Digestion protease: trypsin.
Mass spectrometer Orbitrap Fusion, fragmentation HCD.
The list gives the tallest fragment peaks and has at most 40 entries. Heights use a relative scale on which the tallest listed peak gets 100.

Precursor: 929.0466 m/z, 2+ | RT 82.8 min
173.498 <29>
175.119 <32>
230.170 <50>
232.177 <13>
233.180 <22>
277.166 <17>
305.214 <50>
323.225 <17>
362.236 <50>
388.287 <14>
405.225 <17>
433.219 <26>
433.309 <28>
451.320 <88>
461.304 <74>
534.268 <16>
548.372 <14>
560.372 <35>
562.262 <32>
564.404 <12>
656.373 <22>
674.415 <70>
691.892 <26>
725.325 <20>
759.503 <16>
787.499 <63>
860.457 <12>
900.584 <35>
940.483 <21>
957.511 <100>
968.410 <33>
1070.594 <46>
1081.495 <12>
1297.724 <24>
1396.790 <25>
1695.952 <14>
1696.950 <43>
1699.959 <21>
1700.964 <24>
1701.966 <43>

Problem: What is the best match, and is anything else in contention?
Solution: (tmtpro)-GVVNILPGSGSLVGQR, 99%

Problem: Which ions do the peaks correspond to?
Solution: 957.511 = y10, 461.304 = b2, 674.415 = b4, 787.499 = b5, 305.214 = intact tag, 362.236 = b1, 1070.594 = y11, 560.372 = b3, 900.584 = b6, 175.119 = y1, 433.309 = a2, 1396.790 = y14, 1297.724 = y13, 940.483 = y10-17, 759.503 = a5, 860.457 = y9

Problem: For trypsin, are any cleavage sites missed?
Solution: None present.

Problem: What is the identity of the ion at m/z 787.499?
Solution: The identity of the m/z 787.499 peak is b5: the first 5 residues (GVVNI), charge 1+.

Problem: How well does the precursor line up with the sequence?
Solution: -1.0 ppm, based on a calculated m/z of 929.0475.